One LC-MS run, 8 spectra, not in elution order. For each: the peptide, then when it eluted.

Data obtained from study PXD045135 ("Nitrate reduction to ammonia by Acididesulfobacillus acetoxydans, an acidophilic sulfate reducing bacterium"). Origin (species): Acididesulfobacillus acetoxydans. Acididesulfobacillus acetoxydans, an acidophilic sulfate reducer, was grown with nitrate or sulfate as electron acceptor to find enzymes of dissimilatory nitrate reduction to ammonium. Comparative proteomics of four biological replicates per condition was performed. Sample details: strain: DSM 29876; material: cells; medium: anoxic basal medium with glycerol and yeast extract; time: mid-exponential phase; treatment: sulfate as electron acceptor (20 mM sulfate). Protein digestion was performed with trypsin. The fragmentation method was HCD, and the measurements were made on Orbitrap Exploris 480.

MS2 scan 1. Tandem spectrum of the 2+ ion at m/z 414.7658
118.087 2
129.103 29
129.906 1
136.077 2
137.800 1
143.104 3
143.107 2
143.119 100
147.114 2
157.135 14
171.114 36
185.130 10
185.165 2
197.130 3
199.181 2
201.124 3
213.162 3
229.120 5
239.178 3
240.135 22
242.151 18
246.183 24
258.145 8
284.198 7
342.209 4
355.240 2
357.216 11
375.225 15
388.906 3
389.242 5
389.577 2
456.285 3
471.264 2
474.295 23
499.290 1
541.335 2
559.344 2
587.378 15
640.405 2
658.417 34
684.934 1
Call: GIALVEKV
Probability correct: 99%
Ion assignments: 118.087 is y(1), 143.119 is a(2), 157.135 is internal IA-CO, 171.114 is b(2), 185.130 is internal IA, 185.165 is internal LV-CO, 201.124 is internal VE-CO, 213.162 is internal LV, 229.120 is internal VE, 240.135 is internal EK-H2O, 242.151 is b(3), 246.183 is y(2), 258.145 is internal EK, 284.198 is internal ALV, 355.240 is b(4), 357.216 is y(3)-H2O, 375.225 is y(3), 456.285 is y(4)-H2O, 474.295 is y(4), 587.378 is y(5), 640.405 is y(6)-H2O, 658.417 is y(6)
Recorded at 21.5 min

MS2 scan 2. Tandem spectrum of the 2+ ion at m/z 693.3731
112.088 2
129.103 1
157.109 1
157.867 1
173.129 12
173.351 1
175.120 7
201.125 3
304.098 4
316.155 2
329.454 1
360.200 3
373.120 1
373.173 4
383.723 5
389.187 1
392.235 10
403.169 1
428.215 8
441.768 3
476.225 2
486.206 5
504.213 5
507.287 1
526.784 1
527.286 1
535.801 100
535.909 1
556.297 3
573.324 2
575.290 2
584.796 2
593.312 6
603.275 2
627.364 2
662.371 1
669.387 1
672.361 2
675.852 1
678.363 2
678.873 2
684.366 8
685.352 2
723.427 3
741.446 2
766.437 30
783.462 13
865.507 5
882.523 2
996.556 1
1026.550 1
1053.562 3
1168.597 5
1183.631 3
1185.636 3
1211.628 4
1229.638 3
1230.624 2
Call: SIDGMVPIGRGQR
Probability correct: 99%
Ion assignments: 112.088 is imm(R-NH3), 157.109 is y(1)-H2O, 173.129 is a(2), 175.120 is y(1), 201.125 is b(2), 304.098 is internal DGM, 316.155 is b(3), 360.200 is y(3), 373.173 is b(4), 383.723 is y(7)-NH3++, 392.235 is y(7)++, 403.169 is internal DGMV, 441.768 is y(8)++, 486.206 is b(5)-H2O, 504.213 is b(5), 507.287 is y(9)++, 527.286 is y(10)-NH3++, 535.801 is y(10)++, 556.297 is y(5)-NH3, 573.324 is y(5), 575.290 is a(6), 584.796 is y(11)-NH3++, 593.312 is y(11)++, 603.275 is b(6), 669.387 is y(6)-NH3, 684.366 is prec-H2O++, 766.437 is y(7)-NH3, 783.462 is y(7), 865.507 is y(8)-NH3, 882.523 is y(8), 996.556 is y(9)-NH3, 1026.550 is b(10), 1053.562 is y(10)-NH3, 1168.597 is y(11)-NH3, 1183.631 is a(12), 1185.636 is y(11), 1211.628 is b(12)
Recorded at 18.0 min

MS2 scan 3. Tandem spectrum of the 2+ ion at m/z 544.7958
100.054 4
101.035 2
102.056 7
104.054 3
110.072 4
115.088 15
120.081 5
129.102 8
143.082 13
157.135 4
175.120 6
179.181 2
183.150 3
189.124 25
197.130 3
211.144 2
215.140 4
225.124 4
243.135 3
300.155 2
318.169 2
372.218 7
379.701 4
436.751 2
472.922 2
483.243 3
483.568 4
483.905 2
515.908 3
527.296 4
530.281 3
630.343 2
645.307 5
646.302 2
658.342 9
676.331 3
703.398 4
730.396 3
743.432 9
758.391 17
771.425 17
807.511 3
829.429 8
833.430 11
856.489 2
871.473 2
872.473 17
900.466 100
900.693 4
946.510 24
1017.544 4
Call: AALDRMLELG
Probability correct: 99%
Ion assignments: 102.056 is imm(E), 104.054 is imm(M), 115.088 is a(2), 143.082 is b(2), 189.124 is y(2), 215.140 is internal LE-CO, 225.124 is internal LE-H2O, 243.135 is internal LE, 300.155 is y(3)-H2O, 318.169 is y(3), 527.296 is b(5), 530.281 is internal RMLE, 630.343 is a(6), 658.342 is b(6), 743.432 is a(7), 771.425 is b(7), 833.430 is y(7), 872.473 is a(8), 900.466 is b(8), 946.510 is y(8), 1017.544 is y(9)
Recorded at 30.5 min

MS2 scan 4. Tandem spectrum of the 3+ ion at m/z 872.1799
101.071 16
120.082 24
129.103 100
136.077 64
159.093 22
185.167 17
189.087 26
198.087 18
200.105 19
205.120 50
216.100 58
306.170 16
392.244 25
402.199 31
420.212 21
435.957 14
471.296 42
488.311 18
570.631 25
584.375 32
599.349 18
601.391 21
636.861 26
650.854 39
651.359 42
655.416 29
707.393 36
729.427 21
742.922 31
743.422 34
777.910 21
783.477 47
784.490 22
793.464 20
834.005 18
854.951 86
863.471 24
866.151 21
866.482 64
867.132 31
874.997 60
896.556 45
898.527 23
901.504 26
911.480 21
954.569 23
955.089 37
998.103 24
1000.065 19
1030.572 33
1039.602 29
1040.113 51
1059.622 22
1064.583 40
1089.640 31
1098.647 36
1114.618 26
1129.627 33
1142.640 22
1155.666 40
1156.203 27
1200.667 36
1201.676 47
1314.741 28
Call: TAGKILAQIYPQLLRQLSTVNTSV
Probability correct: 99%
Ion assignments: 101.071 is imm(Q), 136.077 is imm(Y), 205.120 is y(2), 306.170 is y(3), 392.244 is b(8)++, 402.199 is y(4)-H2O, 420.212 is y(4), 471.296 is b(5), 584.375 is b(6), 655.416 is b(7), 783.477 is b(8), 834.005 is b(15)++, 866.151 is prec-H2O+++, 866.482 is prec-NH3+++, 896.556 is b(9), 954.569 is b(17)++, 998.103 is b(18)++, 1039.602 is b(19)-H2O++, 1040.113 is b(19)-NH3++, 1059.622 is b(10), 1089.640 is b(20)-NH3++, 1200.667 is y(11)-NH3, 1201.676 is y(11)-NH3 isotope
Recorded at 44.2 min

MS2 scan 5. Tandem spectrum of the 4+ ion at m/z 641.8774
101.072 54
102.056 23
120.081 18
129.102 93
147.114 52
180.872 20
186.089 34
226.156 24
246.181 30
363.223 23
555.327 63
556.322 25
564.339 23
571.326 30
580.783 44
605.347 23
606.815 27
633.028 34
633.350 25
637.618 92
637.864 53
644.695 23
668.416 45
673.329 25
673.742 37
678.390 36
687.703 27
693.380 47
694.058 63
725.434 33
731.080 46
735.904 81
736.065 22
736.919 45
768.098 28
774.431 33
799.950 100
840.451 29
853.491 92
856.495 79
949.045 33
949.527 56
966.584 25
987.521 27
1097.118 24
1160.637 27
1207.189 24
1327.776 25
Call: RVEGLLGQIKDLDREVQQLQVK
Probability correct: 90%
Ion assignments: 101.072 is imm(Q), 102.056 is imm(E), 120.081 is b(2)-NH3++, 129.102 is y(1)-H2O, 147.114 is y(1), 186.089 is internal GQ, 246.181 is y(2), 363.223 is b(7)++, 555.327 is b(5), 564.339 is y(9)++, 571.326 is y(14)+++, 605.347 is b(11)++, 633.028 is y(16)+++, 637.618 is prec-NH3++++, 637.864 is prec-NH3++++ isotope, 668.416 is b(6), 678.390 is y(11)++, 693.380 is b(18)+++, 725.434 is b(7), 731.080 is b(19)+++, 735.904 is y(12)++, 799.950 is y(13)++, 853.491 is b(8), 856.495 is y(14)++, 949.045 is y(16)++, 966.584 is b(9)
Recorded at 47.2 min

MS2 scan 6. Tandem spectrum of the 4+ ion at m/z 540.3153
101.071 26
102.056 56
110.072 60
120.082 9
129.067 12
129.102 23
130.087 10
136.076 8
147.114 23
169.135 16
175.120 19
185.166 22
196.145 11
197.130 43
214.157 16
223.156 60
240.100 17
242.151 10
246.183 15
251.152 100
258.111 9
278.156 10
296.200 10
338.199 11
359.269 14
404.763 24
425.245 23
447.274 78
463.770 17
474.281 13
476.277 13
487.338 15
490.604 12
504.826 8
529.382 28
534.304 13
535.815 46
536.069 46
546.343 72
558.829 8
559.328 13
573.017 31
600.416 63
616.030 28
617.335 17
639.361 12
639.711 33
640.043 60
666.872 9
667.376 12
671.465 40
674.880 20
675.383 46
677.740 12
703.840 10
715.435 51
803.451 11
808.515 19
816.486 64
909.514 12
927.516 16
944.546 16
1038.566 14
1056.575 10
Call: QLAELRPDNLTVHALALKR
Probability correct: 90%
Ion assignments: 101.071 is a(1), 102.056 is imm(E), 110.072 is imm(H), 175.120 is y(1), 214.157 is a(2), 242.151 is b(2), 404.763 is y(7)++, 487.338 is y(4), 504.826 is y(9)++, 535.815 is prec-H2O++++, 536.069 is prec-NH3++++, 573.017 is y(15)+++, 600.416 is y(5), 616.030 is y(16)+++, 617.335 is b(11)-H2O++, 639.711 is y(17)+++, 640.043 is y(17)+++ isotope, 666.872 is b(12)-H2O++, 667.376 is b(12)-H2O++ isotope, 671.465 is y(6), 808.515 is y(7)
Another precursor seems to contribute: HIPVVEQTDAGLLVK (3+, m/z 540.31): 147.114 is y(1), 246.183 is y(2), 251.152 is b(2), 359.269 is y(3), 447.274 is b(4), 546.343 is b(5), 675.383 is b(6), 715.435 is y(7), 803.451 is b(7), 816.486 is y(8), 944.546 is y(9)
Recorded at 24.5 min

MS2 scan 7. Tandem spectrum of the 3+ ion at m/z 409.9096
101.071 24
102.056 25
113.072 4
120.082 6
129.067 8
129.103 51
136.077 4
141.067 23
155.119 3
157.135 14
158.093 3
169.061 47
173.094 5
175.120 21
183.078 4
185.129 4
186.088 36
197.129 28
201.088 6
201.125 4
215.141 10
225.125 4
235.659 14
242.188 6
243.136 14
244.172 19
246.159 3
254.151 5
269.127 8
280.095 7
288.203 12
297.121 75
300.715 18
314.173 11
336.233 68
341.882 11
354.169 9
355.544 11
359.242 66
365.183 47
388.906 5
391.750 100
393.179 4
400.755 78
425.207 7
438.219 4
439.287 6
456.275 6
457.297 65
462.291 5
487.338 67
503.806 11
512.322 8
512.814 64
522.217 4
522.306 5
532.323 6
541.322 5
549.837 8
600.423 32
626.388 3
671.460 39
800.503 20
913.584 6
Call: EGQLEALKALR
Probability correct: 99%
Ion assignments: 101.071 is imm(Q), 102.056 is a(1), 157.135 is internal AL-CO, 158.093 is y(1)-NH3, 169.061 is b(2)-H2O, 173.094 is internal EA-CO, 175.120 is y(1), 183.078 is internal EA-H2O, 185.129 is internal AL, 186.088 is internal GQ, 201.088 is internal EA, 215.141 is internal LE-CO, 225.125 is internal LE-H2O, 235.659 is y(4)-NH3++, 242.188 is internal LK, 243.136 is internal LE, 244.172 is y(4)++, 288.203 is y(2), 297.121 is b(3)-H2O, 300.715 is y(5)++, 314.173 is internal LEA, 336.233 is y(6)++, 359.242 is y(3), 391.750 is y(7)-H2O++, 400.755 is y(7)++, 457.297 is y(8)++, 487.338 is y(4), 512.322 is y(9)-H2O++, 512.814 is y(9)-NH3++, 541.322 is y(10)-NH3++, 549.837 is y(10)++, 600.423 is y(5), 671.460 is y(6), 800.503 is y(7), 913.584 is y(8)
Recorded at 21.6 min

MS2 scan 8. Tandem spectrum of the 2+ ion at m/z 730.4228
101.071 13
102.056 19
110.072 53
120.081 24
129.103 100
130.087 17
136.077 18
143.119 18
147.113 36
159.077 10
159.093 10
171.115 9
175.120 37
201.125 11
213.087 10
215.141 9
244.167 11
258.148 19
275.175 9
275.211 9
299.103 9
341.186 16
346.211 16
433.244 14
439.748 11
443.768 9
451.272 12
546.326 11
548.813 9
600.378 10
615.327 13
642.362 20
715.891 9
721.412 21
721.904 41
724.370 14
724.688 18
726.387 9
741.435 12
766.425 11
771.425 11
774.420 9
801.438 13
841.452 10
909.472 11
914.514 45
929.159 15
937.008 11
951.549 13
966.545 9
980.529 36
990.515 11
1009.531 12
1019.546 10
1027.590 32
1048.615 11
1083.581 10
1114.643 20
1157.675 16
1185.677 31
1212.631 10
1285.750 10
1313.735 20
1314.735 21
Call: MERLTLGILSAQK
Probability correct: 99%
Ion assignments: 101.071 is imm(Q), 102.056 is imm(E), 129.103 is y(1)-H2O, 130.087 is y(1)-NH3, 147.113 is y(1), 258.148 is y(2)-NH3, 275.175 is y(2), 346.211 is y(3), 433.244 is y(4), 546.326 is y(5), 548.813 is b(10)-H2O++, 600.378 is y(11)++, 721.412 is prec-H2O++, 721.904 is prec-NH3++, 726.387 is b(6)-H2O, 801.438 is b(7), 914.514 is b(8), 1027.590 is b(9), 1114.643 is b(10), 1157.675 is a(11), 1185.677 is b(11), 1313.735 is b(12), 1314.735 is b(12) isotope
Recorded at 26.9 min